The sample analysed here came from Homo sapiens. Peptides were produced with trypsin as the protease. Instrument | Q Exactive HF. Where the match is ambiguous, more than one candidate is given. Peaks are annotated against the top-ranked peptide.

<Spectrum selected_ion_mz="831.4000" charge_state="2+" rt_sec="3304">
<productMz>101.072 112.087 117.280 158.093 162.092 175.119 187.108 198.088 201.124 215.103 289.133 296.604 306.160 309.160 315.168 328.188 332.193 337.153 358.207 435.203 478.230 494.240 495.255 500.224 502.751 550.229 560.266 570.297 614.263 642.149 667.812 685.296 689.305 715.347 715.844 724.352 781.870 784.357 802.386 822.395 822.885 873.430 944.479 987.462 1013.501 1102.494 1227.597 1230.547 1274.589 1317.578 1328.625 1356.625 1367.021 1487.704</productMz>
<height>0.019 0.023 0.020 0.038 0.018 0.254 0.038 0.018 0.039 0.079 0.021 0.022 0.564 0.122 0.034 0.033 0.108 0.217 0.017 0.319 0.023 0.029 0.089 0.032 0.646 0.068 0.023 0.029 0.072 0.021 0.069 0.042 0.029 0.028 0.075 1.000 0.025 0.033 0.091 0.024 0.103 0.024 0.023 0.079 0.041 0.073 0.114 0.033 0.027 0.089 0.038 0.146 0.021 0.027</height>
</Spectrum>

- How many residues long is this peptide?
  Its length is 14 residues.

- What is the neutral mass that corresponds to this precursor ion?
  1660.785 Da = 2 × (m/z − 1.00728).

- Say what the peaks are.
  175.119  y1 +R
306.160  y2 +M
435.203  y3 +E
550.229  y4 +D
502.751  y8++
560.266  y9++ +D
667.812  y11++ +SQ
724.352  y12++ +I
781.870  y13++ +D
215.103  b2 +VD
328.188  b3 +I
1227.597  b11
158.093  y1-NH3
289.133  y2-NH3
689.305  y5-NH3
802.386  y6-NH3
873.430  y7-NH3
987.462  y8-NH3
494.240  y8-NH3++
1102.494  y9-NH3
1230.547  y10-NH3
1317.578  y11-NH3
715.347  y12-H2O++
715.844  y12-NH3++
187.108  a2
822.395  p-H2O++
822.885  p-NH3++
201.124  IS internal
101.072  Q immonium
112.087  R-NH3 immonium

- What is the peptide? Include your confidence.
  VDISQDNALRDEMR - firm, 99%

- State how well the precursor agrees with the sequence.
  Compared with the calculated m/z (831.3992), the error amounts to +0.9 ppm.

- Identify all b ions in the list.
  b2, b3 and b11.